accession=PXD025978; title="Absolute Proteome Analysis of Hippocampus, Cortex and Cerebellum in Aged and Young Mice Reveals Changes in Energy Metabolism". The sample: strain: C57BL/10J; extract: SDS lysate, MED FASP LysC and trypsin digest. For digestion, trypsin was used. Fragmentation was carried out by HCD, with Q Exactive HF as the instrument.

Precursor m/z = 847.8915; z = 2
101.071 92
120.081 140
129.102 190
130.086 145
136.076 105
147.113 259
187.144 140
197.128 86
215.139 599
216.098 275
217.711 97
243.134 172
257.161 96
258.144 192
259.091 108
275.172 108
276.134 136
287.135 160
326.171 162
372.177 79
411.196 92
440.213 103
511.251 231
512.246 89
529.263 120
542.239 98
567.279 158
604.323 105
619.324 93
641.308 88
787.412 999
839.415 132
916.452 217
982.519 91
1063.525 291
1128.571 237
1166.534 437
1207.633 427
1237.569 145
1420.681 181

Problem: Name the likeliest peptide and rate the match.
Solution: EITNACFEPANQMVK (confidence 0.90)

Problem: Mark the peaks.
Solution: 147.113 [y1], 619.324 [y5], 787.412 [y7], 916.452 [y8], 1063.525 [y9], 1166.534 [y10], 1237.569 [y11], 243.134 [b2], 529.263 [b5], 129.102 [y1-H2O], 130.086 [y1-NH3], 326.171 [b3-H2O], 440.213 [b4-H2O], 511.251 [b5-H2O], 215.139 [a2], 216.098 [int(TN)], 287.135 [int(TNA)], 411.196 [int(PANQ)], 542.239 [int(PANQM)], 641.308 [int(PANQMV)], 101.071 [Imm-Q], 120.081 [Imm-F]